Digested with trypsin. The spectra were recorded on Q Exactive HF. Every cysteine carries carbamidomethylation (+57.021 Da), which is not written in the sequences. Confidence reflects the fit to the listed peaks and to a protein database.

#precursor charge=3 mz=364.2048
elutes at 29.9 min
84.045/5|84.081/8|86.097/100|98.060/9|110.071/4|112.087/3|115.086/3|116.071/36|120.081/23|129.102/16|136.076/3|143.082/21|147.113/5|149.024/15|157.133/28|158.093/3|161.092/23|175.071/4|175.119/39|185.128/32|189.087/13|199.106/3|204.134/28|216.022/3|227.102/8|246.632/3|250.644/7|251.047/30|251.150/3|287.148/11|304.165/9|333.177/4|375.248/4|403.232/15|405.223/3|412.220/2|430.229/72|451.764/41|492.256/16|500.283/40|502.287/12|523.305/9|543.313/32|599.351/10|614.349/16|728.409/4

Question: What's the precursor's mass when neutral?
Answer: Multiplying (m/z − 1.00728) by 3 gives a neutral mass of 1089.593 Da.

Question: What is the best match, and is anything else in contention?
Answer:
  STFRVPVER, probability 99%

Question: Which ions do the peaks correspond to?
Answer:
451.764 → y7++
500.283 → y4+
175.119 → y1+
161.092 → a2+
120.081 → imm(F)
492.256 → b4+
403.232 → y3+
189.087 → b2+
502.287 → y8++
599.351 → y5+
304.165 → y2+
250.644 → y4++
84.045 → imm(E-H2O)
246.632 → b4++
158.093 → y1-NH3+
405.223 → TFR internal
112.087 → imm(R-NH3)

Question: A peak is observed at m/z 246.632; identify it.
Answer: Ion: b4++. m/z: 246.632. Corresponds to the first 4 residues (STFR), charge 2+.

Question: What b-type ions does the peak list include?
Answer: b2 and b4.